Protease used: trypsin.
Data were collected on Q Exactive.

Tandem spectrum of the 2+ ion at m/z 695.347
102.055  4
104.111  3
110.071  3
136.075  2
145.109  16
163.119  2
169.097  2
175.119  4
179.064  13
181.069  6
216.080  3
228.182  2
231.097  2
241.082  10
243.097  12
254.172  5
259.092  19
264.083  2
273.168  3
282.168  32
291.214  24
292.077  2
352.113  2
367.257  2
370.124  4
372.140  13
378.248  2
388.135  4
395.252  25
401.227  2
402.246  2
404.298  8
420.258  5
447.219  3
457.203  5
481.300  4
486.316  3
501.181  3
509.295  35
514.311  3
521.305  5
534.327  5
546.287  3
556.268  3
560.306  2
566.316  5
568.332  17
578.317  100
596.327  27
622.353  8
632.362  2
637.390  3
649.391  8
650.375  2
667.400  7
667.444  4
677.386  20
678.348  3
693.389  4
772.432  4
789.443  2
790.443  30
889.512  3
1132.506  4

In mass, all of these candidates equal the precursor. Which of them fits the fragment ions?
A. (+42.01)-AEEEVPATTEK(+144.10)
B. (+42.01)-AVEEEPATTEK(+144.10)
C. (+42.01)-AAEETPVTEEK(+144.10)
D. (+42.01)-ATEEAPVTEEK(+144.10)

Option: A; peptide: (+42.01)-AEEEVPATTEK(+144.10). Matched b and y ions by option: 10 for A, 6 for B, 2 for C and 2 for D.

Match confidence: almost certain
Peak identities: {"102.055": "immonium E", "145.109": "tag ion", "243.097": "b2", "291.214": "y1", "370.124": "EEE-H2O internal", "372.140": "b3", "388.135": "EEE internal", "402.246": "y2-H2O", "420.258": "y2", "501.181": "b4", "521.305": "y3", "622.353": "y4", "693.389": "y5", "772.432": "y6-H2O", "790.443": "y6", "889.512": "y7"}